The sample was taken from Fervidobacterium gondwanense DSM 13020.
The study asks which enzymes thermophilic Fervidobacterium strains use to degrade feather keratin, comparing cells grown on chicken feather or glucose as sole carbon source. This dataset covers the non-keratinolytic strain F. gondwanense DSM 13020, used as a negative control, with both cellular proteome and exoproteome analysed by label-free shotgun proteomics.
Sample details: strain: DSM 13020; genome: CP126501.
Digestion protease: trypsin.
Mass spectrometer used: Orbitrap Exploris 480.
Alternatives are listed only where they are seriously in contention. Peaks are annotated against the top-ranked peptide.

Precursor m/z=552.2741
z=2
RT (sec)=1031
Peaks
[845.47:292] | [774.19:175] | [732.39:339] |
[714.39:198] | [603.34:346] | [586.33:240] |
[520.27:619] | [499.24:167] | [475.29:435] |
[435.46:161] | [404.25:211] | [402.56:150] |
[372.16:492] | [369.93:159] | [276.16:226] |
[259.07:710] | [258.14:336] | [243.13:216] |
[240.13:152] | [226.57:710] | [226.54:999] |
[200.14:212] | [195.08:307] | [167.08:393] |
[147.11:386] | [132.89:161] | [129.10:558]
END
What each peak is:
mz,ion
147.11,y1+
276.16,y2+
404.25,y3+
475.29,y4+
603.34,y5+
732.39,y6+
845.47,y7+
259.07,b2+
372.16,b3+
129.10,y1-H2O+
258.14,y2-H2O+
586.33,y5-NH3+
714.39,y6-H2O+
195.08,b2-CH4SO+
520.27,precursor-CH4SO++
200.14,internal AK
243.13,internal LE
Proposed peptide: (pyro)-QM(ox)LEQAKEK - 0.99
PTMs: cyclisation to pyroglutamate on the N-terminus and oxidation on M2; Precursor mass error: +0.7 ppm; Explained intensity: 65%; Precursor neutral mass: 1102.534 Da